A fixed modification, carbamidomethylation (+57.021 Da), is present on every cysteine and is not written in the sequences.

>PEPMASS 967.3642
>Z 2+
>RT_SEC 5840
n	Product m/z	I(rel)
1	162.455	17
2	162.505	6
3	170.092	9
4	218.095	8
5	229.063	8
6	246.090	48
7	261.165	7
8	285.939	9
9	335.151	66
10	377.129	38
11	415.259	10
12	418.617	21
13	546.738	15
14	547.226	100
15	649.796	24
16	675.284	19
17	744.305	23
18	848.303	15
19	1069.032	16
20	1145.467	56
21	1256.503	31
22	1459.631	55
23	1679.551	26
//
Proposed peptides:
1) NMMWQCQLS[+79.9663]QPDCR (99%)
Modified residues: phosphorylation on S9
Mass error: -0.1 ppm
Share of listed intensity explained: 58%
Bonds covered: 5 of 13
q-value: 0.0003
Fragment annotation: a2 218.095, b2-NH3 229.063, b2 246.090, y2 335.151, b3 377.129, y4 547.226, y5 675.284, y6-H3PO4 744.305, y9-H3PO4 1145.467

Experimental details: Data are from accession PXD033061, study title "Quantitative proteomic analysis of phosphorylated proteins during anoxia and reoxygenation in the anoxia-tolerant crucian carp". The sample was obtained from Carassius carassius. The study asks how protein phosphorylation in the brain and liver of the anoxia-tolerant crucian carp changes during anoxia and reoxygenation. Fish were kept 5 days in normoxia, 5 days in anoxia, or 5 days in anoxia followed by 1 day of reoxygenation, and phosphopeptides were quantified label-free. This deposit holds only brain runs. Sample details: material: brain; extract: phosphopeptides (TiO2 enrichment). Protein digestion was performed with trypsin. MS instrument: Q Exactive.